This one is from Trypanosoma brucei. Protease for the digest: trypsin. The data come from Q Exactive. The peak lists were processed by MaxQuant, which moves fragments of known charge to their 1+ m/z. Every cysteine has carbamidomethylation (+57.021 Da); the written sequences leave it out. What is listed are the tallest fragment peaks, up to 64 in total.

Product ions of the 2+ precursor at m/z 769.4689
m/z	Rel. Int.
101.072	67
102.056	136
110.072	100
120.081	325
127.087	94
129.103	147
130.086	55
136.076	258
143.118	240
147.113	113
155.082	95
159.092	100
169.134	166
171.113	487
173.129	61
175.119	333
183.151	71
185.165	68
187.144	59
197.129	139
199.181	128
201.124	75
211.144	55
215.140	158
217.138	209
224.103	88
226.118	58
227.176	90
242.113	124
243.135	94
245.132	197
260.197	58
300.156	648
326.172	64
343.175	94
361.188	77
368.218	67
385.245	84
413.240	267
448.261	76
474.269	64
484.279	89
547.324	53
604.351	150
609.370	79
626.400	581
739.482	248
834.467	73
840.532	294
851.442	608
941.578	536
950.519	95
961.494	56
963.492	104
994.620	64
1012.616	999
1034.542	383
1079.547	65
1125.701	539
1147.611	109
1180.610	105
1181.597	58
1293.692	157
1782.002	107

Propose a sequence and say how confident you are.
GLEIIATTLPQLIR, near certain

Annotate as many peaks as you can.
ion	m/z
y9	1012.616
b3	300.156
y5	626.400
y10	1125.701
y8	941.578
b2	171.113
y1	175.119
y7	840.532
b4	413.240
y6	739.482
a2	143.118
int TL	215.140
int TL-18	197.129
imm. E	102.056
int II-28	199.181
int LE	243.135
int II	227.176
a4	385.245
y5-17	609.370
int LP-28	183.151
imm. Q	101.072
int TL-28	187.144
int PQ	226.118
int LP	211.144